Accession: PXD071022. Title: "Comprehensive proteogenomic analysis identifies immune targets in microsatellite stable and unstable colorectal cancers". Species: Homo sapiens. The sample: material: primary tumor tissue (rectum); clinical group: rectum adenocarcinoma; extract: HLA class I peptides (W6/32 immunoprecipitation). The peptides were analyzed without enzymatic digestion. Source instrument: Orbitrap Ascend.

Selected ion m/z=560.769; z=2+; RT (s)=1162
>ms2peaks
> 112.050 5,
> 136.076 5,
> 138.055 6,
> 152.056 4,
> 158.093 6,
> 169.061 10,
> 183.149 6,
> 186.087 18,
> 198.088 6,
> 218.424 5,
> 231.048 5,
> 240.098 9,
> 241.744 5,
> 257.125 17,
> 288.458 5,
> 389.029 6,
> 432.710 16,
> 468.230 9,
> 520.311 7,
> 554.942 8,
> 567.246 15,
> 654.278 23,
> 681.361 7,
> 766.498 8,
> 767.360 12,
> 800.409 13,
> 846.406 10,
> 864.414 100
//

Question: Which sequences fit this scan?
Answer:
1. NAAPLSGSKEM(ox) (secure)

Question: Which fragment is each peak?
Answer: 158.093 (a2), 169.061 (b2-NH3), 186.087 (b2), 240.098 (b3-NH3), 257.125 (b3), 432.710 (y8++), 468.230 (y9++), 567.246 (y5), 654.278 (y6), 767.360 (y7), 846.406 (y8-H2O), 864.414 (y8)

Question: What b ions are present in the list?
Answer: b2 and b3.